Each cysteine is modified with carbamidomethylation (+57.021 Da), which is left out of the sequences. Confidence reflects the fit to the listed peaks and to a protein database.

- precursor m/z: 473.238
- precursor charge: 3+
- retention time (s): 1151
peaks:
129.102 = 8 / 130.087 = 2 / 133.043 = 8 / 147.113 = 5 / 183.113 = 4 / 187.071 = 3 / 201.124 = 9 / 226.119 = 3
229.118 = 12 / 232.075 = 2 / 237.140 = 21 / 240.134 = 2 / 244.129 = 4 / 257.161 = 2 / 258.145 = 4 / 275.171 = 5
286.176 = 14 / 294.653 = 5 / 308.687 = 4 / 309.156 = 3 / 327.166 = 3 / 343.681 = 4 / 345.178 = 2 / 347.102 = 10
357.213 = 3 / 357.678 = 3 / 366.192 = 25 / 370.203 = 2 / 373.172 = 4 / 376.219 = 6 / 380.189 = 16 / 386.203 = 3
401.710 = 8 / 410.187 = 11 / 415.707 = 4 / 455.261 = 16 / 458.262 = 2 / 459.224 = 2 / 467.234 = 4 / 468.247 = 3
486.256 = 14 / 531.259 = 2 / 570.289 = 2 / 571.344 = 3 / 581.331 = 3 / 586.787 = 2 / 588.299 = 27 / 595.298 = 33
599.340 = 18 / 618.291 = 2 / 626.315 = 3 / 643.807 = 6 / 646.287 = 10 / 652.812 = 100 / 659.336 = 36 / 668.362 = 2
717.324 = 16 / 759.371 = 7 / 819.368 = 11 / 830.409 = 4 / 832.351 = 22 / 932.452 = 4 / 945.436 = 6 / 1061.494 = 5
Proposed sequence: LDKEICADPTQK
Match probability: 99%
Calculated mass: 1416.6919 Da | Bonds covered: 11 of 11 | Measured neutral mass: 1416.692 Da | Order not fixed by the main ion series: none
Ions assigned: 147.113 is y(1); 275.171 is y(2); 376.219 is y(3); 237.140 is y(4)++; 588.299 is y(5); 294.653 is y(5)++; 659.336 is y(6); 819.368 is y(7); 410.187 is y(7)++; 932.452 is y(8); 1061.494 is y(9); 595.298 is y(10)++; 652.812 is y(11)++; 229.118 is b(2); 357.213 is b(3); 486.256 is b(4); 599.340 is b(5); 759.371 is b(6); 380.189 is b(6)++; 830.409 is b(7); 415.707 is b(7)++; 945.436 is b(8); 129.102 is y(1)-H2O; 130.087 is y(1)-NH3; 257.161 is y(2)-H2O; 258.145 is y(2)-NH3; 455.261 is y(4)-H2O; 570.289 is y(5)-H2O; 586.787 is y(10)-NH3++; 643.807 is y(11)-H2O++; 468.247 is b(4)-H2O; 581.331 is b(5)-H2O; 201.124 is a(2); 458.262 is a(4); 571.344 is a(5); 467.234 is p-H2O+++; 187.071 is internal AD; 232.075 is internal CA; 244.129 is internal DK; 309.156 is internal PTQ-H2O; 327.166 is internal PTQ; 347.102 is internal CAD; 373.172 is internal DKE; 531.259 is internal KEIC; 133.043 is imm C(cam)

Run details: Sample details: run type: standard. The technique used to fragment the peptides was HCD. Source: synthetic peptides.